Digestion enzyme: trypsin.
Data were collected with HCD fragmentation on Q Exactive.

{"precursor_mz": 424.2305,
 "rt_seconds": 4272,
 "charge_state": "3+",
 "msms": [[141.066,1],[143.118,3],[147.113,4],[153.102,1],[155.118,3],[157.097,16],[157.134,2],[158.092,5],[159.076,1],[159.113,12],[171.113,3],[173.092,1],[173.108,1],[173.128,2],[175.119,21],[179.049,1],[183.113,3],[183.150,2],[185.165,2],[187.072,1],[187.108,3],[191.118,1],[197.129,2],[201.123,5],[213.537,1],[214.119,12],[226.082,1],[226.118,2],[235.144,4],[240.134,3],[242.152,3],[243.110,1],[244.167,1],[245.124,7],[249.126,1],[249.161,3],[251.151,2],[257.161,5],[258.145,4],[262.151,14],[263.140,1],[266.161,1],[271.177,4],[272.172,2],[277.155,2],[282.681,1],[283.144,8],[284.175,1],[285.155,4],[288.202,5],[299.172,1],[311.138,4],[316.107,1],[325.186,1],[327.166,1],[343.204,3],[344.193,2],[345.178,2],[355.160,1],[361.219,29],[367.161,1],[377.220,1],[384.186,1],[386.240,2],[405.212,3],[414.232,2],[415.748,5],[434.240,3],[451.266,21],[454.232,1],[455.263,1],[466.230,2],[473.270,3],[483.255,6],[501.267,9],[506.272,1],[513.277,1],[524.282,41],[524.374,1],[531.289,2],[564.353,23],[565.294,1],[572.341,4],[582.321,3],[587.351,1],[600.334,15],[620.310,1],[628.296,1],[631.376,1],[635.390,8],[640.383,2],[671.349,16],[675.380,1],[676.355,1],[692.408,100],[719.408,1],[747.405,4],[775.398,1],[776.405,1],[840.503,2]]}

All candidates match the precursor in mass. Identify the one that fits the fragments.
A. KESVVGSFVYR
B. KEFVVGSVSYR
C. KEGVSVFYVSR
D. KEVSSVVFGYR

Answer: C (KEGVSVFYVSR).

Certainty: 99%
Peak assignments:
m/z 524.282: y4
m/z 361.219: y3
m/z 175.119: y1
m/z 671.349: y5
m/z 600.334: b6
m/z 262.151: y2
m/z 501.267: b5
m/z 245.124: y2-NH3
m/z 483.255: b5-H2O
m/z 158.092: y1-NH3
m/z 747.405: b7
m/z 572.341: a6
m/z 258.145: b2
m/z 582.321: b6-H2O
m/z 343.204: y3-H2O
m/z 240.134: b2-H2O
m/z 473.270: a5
m/z 344.193: y3-NH3
m/z 386.240: a4
m/z 414.232: b4
m/z 506.272: y4-H2O
m/z 719.408: a7